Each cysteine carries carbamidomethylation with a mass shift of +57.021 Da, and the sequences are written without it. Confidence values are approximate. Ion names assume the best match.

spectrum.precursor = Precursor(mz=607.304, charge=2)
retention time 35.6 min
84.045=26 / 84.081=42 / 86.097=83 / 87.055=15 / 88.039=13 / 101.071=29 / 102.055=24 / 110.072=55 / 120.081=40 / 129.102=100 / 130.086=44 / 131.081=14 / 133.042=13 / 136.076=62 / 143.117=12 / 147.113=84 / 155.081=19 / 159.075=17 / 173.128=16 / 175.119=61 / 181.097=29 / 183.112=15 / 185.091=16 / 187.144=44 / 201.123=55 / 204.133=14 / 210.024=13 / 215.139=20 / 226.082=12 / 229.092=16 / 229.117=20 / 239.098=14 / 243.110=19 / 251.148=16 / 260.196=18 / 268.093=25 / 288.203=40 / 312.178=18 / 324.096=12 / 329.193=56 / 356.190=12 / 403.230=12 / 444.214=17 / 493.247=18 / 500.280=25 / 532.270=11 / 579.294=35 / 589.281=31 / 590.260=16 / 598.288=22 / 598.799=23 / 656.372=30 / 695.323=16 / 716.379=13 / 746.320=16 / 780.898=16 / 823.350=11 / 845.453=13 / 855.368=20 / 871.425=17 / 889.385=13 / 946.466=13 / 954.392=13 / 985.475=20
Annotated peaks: y1 +K 147.113, y2 +I 260.196, y8 985.475, y8++ 493.247, b2 +DL 229.117, b8 954.392, y1-H2O 129.102, y1-NH3 130.086, a1 88.039, a2 201.123, precursor-H2O++ 598.288, precursor-NH3++ 598.799, imm K-NH3 84.081, imm L/I 86.097, imm N 87.055, imm H 110.072, imm C(cam) 133.042
Best match: DLNSHNCLIK [0.90]
Mods: only the fixed ones
Chemical formula: C50H84N16O17S
Monoisotopic mass: 1212.5921 Da
Explained intensity: 38%
Bond coverage: 3 of 9
Protein: LIM domain kinase 2 (Limk2, O54785)
Measured neutral mass: 1212.593 Da
Order not fixed by the main ion series: D1-L2, N3-L8

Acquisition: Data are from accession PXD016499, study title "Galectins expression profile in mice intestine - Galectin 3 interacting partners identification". Species sampled: Mus musculus. Conditions of this sample: strain: C57BL/6; material: jejunum enterocytes. Proteolytic enzyme: trypsin. MS2 fragmentation method: HCD.